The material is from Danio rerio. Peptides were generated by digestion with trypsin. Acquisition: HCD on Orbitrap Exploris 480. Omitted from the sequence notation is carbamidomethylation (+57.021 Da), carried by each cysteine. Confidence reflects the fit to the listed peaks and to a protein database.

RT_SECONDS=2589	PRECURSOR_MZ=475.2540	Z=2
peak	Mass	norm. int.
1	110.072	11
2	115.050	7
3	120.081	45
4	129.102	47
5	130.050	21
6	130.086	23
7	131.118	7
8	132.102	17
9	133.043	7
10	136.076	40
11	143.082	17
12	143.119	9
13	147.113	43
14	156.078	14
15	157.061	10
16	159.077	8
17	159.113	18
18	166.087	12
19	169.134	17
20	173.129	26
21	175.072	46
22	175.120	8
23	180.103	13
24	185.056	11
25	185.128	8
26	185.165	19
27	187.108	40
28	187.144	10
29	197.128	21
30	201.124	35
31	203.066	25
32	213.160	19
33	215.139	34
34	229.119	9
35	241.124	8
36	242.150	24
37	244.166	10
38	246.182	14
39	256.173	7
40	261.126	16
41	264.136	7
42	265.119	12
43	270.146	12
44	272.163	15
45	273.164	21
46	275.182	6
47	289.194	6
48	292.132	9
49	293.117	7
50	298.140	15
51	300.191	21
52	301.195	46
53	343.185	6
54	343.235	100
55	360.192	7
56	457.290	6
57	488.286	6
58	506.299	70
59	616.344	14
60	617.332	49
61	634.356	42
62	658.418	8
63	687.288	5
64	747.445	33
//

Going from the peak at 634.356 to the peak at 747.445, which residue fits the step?
Gap of 113.089 observed, consistent with residue mass 113.084 for leucine or isoleucine (L/I).

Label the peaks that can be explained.
ion	m/z
y1 +K	147.113
y2 +V	246.182
y3 +P	343.235
y4 +Y	506.299
y5 +Q	634.356
y6 +L	747.445
b2 +DS	203.066
y1-H2O	129.102
y1-NH3	130.086
y4-H2O	488.286
y5-NH3	617.332
b2-H2O	185.056
b3-H2O	298.140
a2	175.072
int(YPV)	360.192
immonium Y	136.076

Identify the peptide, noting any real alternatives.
{"DSLQYPVK": 0.99}